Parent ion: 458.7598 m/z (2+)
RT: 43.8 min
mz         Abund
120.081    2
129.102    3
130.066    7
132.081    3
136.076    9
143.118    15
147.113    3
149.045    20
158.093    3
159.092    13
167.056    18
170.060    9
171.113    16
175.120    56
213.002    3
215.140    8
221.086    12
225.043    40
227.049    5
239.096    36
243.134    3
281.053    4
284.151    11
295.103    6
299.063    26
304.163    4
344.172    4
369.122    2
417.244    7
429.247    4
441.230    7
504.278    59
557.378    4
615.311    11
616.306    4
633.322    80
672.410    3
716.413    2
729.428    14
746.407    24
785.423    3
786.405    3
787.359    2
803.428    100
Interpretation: LGIESLER (very strong, 99%)
Modifications: none
Elemental formula: C39H69N11O14
Share of listed intensity explained: 59%
Backbone bonds with an ion: 7 of 7
Taxon: Brucella abortus
Measured neutral mass: 915.505 Da
Labelled peaks: 143.118 a2, 158.093 y1-NH3, 171.113 b2, 175.120 y1, 215.140 internal-IE-CO, 243.134 internal-IE, 304.163 y2, 417.244 y3, 504.278 y4, 615.311 y5-H2O, 633.322 y5, 746.407 y6, 785.423 y7-H2O, 786.405 y7-NH3, 803.428 y7

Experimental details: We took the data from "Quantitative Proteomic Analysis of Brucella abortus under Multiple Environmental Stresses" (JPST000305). The sample originates from Brucella abortus. Conditions of this sample: strain: 104-M; material: cells. The proteins underwent trypsin digestion. The data come from Q Exactive.